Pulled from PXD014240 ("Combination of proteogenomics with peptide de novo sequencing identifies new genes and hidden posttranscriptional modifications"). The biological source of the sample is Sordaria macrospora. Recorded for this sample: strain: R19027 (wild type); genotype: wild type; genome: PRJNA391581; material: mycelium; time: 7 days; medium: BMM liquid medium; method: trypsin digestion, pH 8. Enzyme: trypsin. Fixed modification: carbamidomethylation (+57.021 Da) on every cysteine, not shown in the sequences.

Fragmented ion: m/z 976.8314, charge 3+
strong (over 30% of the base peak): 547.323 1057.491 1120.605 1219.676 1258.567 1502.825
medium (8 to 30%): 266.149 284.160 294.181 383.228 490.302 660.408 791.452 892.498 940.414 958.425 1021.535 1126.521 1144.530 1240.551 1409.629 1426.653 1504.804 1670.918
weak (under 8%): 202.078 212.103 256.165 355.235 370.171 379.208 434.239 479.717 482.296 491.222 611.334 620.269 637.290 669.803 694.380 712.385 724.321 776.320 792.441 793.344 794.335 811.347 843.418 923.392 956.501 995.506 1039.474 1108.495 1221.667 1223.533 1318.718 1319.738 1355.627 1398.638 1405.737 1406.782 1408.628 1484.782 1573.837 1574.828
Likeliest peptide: QLHEESSFVSNPAPSVVVQ[Deamidated]TMLGPVFK, very high, 99%
Modifications: deamidation on Q19
Formula: C132H206N32O41S
Cleavages seen: 19 of 26
Observed mass: 2927.472 Da
Residues whose order the peaks leave open: Q1-H3, P14-V16, P24-V25, F26-K27
Ions assigned:
294.18 y2+
490.30 y4+
547.32 y5+
660.41 y6+
791.45 y7+
892.50 y8+
1021.54 y9+
1120.61 y10+
1219.68 y11+
1502.83 y14+
1670.92 y16+
379.21 b3+
637.29 b5+
724.32 b6+
811.35 b7+
958.43 b8+
479.72 b8++
1057.49 b9+
1144.53 b10+
1258.57 b11+
1355.63 b12+
1426.65 b13+
694.38 y13-H2O++
491.22 b4-NH3+
620.27 b5-NH3+
793.34 b7-H2O+
794.34 b7-NH3+
940.41 b8-H2O+
1039.47 b9-H2O+
1126.52 b10-H2O+
1240.55 b11-H2O+
669.80 b12-NH3++
1408.63 b13-H2O+
1409.63 b13-NH3+
212.10 internal NP
266.15 internal PAP
284.16 internal PSV
370.17 internal SNPA
383.23 internal PSVV
482.30 internal PSVVV